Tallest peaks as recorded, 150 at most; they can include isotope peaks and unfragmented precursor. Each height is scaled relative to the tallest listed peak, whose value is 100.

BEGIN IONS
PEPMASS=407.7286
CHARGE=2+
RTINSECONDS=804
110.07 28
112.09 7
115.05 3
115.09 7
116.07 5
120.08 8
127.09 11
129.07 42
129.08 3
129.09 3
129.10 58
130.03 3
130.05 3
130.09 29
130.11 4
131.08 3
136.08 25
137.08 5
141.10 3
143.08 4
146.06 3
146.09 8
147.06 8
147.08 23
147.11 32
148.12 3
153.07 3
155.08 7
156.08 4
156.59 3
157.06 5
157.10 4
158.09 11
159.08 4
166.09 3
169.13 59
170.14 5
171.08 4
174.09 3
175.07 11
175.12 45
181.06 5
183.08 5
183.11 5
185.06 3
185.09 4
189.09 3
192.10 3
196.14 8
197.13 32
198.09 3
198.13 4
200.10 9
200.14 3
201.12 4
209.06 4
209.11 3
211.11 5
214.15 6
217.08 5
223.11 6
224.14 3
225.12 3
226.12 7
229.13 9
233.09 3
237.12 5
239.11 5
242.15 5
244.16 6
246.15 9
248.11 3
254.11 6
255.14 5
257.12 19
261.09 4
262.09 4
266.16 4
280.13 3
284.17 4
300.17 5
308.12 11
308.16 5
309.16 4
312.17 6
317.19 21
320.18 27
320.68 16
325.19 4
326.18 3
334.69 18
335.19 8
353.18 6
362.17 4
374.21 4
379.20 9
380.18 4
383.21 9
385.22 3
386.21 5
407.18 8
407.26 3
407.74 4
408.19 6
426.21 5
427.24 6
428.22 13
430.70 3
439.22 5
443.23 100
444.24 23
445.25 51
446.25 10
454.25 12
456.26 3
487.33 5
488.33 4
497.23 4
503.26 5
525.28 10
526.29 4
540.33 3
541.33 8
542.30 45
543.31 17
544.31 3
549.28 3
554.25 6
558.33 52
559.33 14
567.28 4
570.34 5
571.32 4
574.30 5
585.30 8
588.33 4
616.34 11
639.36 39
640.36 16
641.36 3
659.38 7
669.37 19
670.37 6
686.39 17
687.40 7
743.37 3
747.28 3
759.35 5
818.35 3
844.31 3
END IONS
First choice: GAQIQAAR [secure, 99%]
PTMs: none
Calculated mass: 813.4457 Da
Precursor mass error: -3.7 ppm
Explained intensity: 25%
Observed mass: 813.443 Da
Peak identities:
mz,ion
558.33,y5+
445.25,y4+
175.12,y1+
129.07,b2+
317.19,y3+
669.37,y6-NH3+
257.12,b3+
686.39,y6+
559.33,y5+ 13C
428.22,y4-NH3+
158.09,y1-NH3+
446.25,y4+ 13C
246.15,y2+
229.13,a3+
687.40,y6+ 13C
112.09,immonium R-NH3
427.24,y4-H2O+
670.37,y6-NH3+ 13C
353.18,b4-NH3+
239.11,b3-H2O+
300.17,y3-NH3+

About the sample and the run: The biological material was derived from Homo sapiens. The sample: strain: A549; material: cell lysate immunoprecipitate; genotype: FGFR3 overexpression; extract: anti-FLAG immunoprecipitation. The digestion used trypsin. Instrument and fragmentation method: Orbitrap Exploris 480, HCD.